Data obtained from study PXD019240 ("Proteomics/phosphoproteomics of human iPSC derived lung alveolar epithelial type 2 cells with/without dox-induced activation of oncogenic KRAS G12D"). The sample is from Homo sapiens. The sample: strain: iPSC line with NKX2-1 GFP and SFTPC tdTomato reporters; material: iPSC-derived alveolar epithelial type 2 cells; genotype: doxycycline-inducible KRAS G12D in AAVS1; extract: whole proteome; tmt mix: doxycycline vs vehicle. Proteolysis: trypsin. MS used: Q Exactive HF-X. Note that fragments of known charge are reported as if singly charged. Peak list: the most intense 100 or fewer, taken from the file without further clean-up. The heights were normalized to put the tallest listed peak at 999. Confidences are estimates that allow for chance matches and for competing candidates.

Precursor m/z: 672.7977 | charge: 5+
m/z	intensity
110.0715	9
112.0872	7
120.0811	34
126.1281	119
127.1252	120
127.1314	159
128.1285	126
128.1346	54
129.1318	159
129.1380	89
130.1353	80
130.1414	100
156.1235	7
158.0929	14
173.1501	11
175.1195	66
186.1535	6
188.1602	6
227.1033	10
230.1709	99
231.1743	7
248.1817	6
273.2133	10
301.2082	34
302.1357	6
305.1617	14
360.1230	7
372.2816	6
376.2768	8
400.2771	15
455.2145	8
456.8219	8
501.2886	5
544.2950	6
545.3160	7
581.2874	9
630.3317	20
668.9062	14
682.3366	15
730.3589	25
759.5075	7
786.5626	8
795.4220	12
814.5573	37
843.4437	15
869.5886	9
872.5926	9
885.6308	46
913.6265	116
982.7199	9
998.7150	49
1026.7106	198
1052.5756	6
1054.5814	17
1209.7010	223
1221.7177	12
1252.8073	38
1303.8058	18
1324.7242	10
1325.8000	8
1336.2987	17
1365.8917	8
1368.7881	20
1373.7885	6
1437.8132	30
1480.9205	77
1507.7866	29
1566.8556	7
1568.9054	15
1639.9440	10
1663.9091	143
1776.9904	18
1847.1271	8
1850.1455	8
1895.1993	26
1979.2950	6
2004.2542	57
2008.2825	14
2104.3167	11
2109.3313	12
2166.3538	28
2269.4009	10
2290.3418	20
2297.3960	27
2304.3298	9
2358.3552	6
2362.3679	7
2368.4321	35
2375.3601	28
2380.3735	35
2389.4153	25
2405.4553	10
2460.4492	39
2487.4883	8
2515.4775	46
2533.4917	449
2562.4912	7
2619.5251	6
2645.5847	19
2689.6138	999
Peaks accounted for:
* 376.2768 = y1
* 1303.8058 = y8
* 2004.2542 = y12
* 301.2082 = b1
* 544.2950 = b3
* 730.3589 = b5
* 843.4437 = b6
* 273.2133 = a1
* 120.0811 = imm. F
* 230.1709 = tag ion
* 126.1281 = tag reporter
* 127.1252 = tag reporter
* 127.1314 = tag reporter
* 128.1285 = tag reporter
* 128.1346 = tag reporter
* 129.1318 = tag reporter
* 129.1380 = tag reporter
* 130.1353 = tag reporter
* 130.1414 = tag reporter
* 231.1743 = tag ion isotope
Peptide call: [TMT6plex]-AQDEGLLSDVVPFK[TMT6plex]VPGK[TMT6plex]DTVTK[TMT6plex]
Probability correct: 0.60
Other contenders: other, 0.40
Measured neutral mass: 3358.952 Da